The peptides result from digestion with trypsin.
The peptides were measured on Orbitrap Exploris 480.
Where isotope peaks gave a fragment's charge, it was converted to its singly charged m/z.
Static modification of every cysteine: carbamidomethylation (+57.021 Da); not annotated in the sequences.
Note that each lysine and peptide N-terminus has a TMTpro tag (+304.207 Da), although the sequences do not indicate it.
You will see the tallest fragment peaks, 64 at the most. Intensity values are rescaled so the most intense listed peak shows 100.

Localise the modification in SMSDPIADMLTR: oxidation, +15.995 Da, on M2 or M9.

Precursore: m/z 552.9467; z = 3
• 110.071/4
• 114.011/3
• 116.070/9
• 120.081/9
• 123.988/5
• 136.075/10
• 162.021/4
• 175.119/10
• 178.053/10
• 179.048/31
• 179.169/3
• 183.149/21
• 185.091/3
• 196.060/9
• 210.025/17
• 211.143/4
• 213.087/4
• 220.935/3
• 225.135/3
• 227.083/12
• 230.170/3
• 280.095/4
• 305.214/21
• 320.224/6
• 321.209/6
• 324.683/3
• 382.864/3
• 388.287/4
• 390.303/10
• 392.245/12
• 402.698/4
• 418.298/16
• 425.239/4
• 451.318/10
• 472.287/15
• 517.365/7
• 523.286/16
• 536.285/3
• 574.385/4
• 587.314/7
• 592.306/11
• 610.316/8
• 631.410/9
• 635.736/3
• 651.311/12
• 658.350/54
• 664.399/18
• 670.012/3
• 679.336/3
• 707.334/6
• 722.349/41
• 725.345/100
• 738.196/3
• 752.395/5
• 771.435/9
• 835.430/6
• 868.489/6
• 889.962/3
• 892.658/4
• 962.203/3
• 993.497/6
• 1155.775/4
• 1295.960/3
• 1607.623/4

b2 at 523.286, y6 at 722.349 and b4 at 725.345: consistent with M9, not with M2. The modification sits at M9, so the peptide is SMSDPIADM[Oxidation]LTR.

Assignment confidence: 0.99
Assignments: y1 at 175.119, intact tag at 305.214, b1 at 392.245, y4-CH4SO at 472.287, b2 at 523.286, y4 at 536.285, y5-CH4SO at 587.314, b3-H2O at 592.306, b3 at 610.316, y5 at 651.311, y6-CH4SO at 658.350, b4-H2O at 707.334, y6 at 722.349, b4 at 725.345, y7-CH4SO at 771.435, y7 at 835.430, y8-CH4SO at 868.489